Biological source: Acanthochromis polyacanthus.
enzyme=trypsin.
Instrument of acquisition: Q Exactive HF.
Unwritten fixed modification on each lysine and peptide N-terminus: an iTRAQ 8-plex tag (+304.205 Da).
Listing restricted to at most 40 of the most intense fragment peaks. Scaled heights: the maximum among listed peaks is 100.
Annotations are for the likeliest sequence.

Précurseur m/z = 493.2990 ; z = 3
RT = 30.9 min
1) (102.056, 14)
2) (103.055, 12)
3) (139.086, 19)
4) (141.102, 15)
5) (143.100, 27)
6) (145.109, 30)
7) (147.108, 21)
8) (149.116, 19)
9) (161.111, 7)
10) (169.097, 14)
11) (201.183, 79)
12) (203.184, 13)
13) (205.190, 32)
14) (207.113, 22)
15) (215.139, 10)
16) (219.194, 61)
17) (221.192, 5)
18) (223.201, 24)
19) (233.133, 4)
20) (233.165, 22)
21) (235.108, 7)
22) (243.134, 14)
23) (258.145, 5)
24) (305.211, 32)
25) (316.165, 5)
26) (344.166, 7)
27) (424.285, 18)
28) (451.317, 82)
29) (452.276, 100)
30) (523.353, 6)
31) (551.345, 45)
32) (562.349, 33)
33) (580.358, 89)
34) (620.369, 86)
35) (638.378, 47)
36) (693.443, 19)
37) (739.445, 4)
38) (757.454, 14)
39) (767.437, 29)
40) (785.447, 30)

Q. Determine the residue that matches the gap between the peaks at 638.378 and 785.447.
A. The peaks are 147.069 apart, matching phenylalanine (F) with residue mass 147.068.

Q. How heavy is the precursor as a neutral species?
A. 1476.875 Da, found by subtracting 1.00728 from the m/z and multiplying the difference by 3.

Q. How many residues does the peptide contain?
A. It has 7 residues.

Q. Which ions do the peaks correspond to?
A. 451.317 (y(1) +K), 580.358 (y(2) +E), 693.443 (y(3) +I), 452.276 (b(1) +F), 551.345 (b(2) +V), 638.378 (b(3) +S), 785.447 (b(4) +F), 562.349 (y(2)-H2O), 620.369 (b(3)-H2O), 767.437 (b(4)-H2O), 424.285 (a(1)), 523.353 (a(2)), 757.454 (a(4)), 739.445 (p 2+), 207.113 (SF-CO internal), 215.139 (IE-CO internal), 235.108 (SF internal), 243.134 (IE internal), 102.056 (Imm-E), 305.211 (tag ion)

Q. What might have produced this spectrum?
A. FVSFIEK
Certainty: 99%
Other possibilities: none

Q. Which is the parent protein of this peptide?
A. Neuronal intermediate filament family member 1 (A0A3Q1FXX1), residues 107 to 113.